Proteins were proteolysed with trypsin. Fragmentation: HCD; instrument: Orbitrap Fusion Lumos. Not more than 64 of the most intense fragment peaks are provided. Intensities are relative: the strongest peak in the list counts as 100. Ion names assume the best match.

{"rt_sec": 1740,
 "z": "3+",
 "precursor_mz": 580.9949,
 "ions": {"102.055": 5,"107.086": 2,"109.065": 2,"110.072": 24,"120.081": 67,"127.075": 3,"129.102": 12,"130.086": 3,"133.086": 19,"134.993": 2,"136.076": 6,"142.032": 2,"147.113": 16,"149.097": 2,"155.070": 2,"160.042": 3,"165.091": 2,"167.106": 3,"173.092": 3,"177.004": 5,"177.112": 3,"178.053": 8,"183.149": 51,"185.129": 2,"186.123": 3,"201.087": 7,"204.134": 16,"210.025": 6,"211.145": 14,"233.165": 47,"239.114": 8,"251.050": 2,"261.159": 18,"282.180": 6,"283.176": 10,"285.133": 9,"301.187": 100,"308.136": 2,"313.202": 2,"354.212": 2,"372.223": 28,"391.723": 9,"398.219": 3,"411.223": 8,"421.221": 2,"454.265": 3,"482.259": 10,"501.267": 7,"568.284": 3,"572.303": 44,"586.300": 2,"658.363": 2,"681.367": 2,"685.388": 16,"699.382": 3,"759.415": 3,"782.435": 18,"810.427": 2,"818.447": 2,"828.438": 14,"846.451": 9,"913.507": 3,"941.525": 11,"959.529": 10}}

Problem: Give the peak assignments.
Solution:
147.11,y1
204.13,y2
301.19,y3
372.22,y4
501.27,y5
572.30,y6
685.39,y7
782.44,y8
391.72,y8 2+
261.16,b2
658.36,b5
759.42,b6
846.45,b7
959.53,b8
129.10,y1-H2O
130.09,y1-NH3
186.12,y2-H2O
283.18,y3-H2O
354.21,y4-H2O
828.44,b7-H2O
941.53,b8-H2O
233.17,a2
173.09,AE-CO internal
183.15,LP-CO internal
185.13,IA internal
201.09,AE internal
211.15,LP internal
239.11,HT internal
282.18,PIA internal
285.13,FH internal
398.22,LFH internal
411.22,PIAE internal
482.26,PIAEA internal
102.06,imm E
110.07,imm H
120.08,imm F

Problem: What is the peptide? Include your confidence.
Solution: LFLFHTSLPIAEAPGK, probability 99%

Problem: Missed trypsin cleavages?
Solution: Zero missed sites.

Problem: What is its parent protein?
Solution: Protein transport protein Sec24C (SEC24C, P53992), residues 639 to 654.